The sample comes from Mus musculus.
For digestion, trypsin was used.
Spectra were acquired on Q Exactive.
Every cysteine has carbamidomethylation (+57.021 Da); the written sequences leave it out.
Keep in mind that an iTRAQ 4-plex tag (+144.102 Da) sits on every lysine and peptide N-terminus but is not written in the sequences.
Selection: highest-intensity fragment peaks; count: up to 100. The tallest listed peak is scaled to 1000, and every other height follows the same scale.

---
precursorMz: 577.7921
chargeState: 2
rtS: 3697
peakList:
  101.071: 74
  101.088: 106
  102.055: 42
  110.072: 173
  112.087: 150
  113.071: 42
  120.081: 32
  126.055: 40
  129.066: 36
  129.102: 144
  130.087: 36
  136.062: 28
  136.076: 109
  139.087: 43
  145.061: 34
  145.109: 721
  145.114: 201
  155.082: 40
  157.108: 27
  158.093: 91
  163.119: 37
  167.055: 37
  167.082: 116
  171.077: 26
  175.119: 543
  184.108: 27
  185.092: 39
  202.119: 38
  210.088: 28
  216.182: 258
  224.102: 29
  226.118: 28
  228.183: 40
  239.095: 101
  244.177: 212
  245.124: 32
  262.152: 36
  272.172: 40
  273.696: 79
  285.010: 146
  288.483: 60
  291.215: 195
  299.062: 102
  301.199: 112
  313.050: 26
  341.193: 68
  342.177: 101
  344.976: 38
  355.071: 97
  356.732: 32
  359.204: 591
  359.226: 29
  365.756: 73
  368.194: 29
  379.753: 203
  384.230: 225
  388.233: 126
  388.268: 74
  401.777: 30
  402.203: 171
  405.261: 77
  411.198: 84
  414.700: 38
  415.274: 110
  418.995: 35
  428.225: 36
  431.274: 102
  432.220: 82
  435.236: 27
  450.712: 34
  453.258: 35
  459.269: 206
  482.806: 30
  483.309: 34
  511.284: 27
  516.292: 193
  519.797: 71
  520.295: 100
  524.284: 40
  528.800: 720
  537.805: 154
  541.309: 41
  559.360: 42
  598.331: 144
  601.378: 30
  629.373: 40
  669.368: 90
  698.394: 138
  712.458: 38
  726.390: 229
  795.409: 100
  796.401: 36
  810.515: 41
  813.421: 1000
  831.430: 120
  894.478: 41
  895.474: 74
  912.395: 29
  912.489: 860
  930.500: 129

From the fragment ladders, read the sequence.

Neutral precursor mass: 1153.570 Da, from m/z 577.7921 at charge 2+.

y series (read from the C-terminus; start 19.018, water plus a proton):
y1 175.119: +156.101 = R
y2 262.152: +87.033 = S
y3 359.204: +97.052 = P
End of the y ladder to MH+: 795.37 = an unassigned stretch

Reading the b ions from the N-terminus, with a proton (1.007) as the start:
b1 244.177: +243.170 = V with the terminal +144.10
b3 388.233: +144.056 = possibly G + S
b4 459.269: +71.036 = A
b5 516.292: +57.023 = G
b6 629.373: +113.081 = L/I

Joining the ladders at b 629.373 and y 359.204: 167.01 = S(+79.97)

Sequence with mass gaps: V(144.056 Da)AGLS(ph)PSR. L = Leu or Ile.

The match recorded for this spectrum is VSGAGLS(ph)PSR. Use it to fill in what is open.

144.056 Da is SG, whose residues add up to 144.053.
Total: 1153.561 Da calculated, 1153.570 Da from the precursor.

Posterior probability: 90%
Marked peaks: int GA-28 = 101.071, R-17 immonium = 112.087, int GA = 129.066, int SG = 145.061, tag ion = 145.109, y1-18 = 157.108, y1-17 = 158.093, int PS-18 = 167.082, y1 = 175.119, int PS = 185.092, a1 = 216.182, b1 = 244.177, y2-17 = 245.124, y2 = 262.152, y3-18 = 341.193, y3-17 = 342.177, y3 = 359.204, b3 = 388.233, y4-98 = 428.225, a4 = 431.274, b4 = 459.269, b5 = 516.292, precursor-98^2 = 528.800, y5-98 = 541.309, y6-98 = 598.331, a6 = 601.378, b6 = 629.373, y7-98 = 669.368, b7-98 = 698.394, y8-98 = 726.390, y9-98 = 813.421